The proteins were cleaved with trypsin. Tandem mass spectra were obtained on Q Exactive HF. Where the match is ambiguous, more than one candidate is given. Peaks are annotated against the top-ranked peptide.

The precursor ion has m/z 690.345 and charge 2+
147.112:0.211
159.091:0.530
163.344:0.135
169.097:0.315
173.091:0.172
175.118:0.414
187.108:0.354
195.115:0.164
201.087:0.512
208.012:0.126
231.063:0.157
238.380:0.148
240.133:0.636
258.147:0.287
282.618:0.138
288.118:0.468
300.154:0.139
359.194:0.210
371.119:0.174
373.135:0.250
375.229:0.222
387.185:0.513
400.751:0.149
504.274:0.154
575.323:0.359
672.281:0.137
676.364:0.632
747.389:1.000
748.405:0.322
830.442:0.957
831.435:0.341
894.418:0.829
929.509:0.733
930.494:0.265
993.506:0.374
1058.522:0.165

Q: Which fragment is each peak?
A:
  175.12 y1
  375.23 y3
  504.27 y4
  575.32 y5
  676.36 y6
  747.39 y7
  894.42 y8
  993.51 y9
  187.11 b2
  258.15 b3
  387.19 b4
  169.10 b2-H2O
  240.13 b3-H2O
  359.19 a4
  173.09 internal-AT
  201.09 internal-AE
  288.12 internal-SAE
  300.15 internal-AEV

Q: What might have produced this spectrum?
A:
1. VSAEVM[+15.9949]ATAESLR - 99%

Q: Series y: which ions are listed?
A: y1, y3, y4, y5, y6, y7, y8 and y9.

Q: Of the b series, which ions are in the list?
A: b2, b3 and b4.